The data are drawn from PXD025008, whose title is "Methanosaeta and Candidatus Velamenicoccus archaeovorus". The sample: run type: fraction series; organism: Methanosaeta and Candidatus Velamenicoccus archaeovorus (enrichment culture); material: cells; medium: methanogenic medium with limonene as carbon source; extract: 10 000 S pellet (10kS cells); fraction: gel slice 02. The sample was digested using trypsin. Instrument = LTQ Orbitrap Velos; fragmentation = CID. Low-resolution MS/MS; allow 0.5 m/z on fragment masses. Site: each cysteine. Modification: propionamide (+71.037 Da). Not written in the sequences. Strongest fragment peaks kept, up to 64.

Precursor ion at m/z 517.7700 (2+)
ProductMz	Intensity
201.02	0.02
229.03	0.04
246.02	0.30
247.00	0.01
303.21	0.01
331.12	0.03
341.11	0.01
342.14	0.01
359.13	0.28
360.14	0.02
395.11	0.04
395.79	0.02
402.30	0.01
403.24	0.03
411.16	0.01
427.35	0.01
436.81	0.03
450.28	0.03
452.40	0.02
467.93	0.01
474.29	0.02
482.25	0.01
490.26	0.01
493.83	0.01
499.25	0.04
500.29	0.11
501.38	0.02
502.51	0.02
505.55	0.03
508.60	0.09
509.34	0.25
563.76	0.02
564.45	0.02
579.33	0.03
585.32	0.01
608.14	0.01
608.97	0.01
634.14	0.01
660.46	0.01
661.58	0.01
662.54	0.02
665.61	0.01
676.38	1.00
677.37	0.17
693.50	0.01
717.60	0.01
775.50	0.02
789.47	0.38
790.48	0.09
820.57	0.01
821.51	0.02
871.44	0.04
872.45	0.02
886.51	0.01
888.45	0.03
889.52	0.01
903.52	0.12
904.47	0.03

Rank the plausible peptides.
MNLPEFGVK (0.99)

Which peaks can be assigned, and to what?
450.28 y4, 579.33 y5, 676.38 y6, 789.47 y7, 903.52 y8, 246.02 b2, 359.13 b3, 888.45 b8, 229.03 b2-NH3, 871.44 b8-NH3, 331.12 a3, 508.60 parent-H2O 2+, 360.14 b3 M+1, 677.37 y6 M+1, 790.48 y7 M+1, 872.45 b8-NH3 M+1, 889.52 b8 M+1, 904.47 y8 M+1

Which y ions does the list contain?
y4, y5, y6, y7 and y8.

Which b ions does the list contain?
b2, b3 and b8.

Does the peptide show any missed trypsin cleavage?
It has none.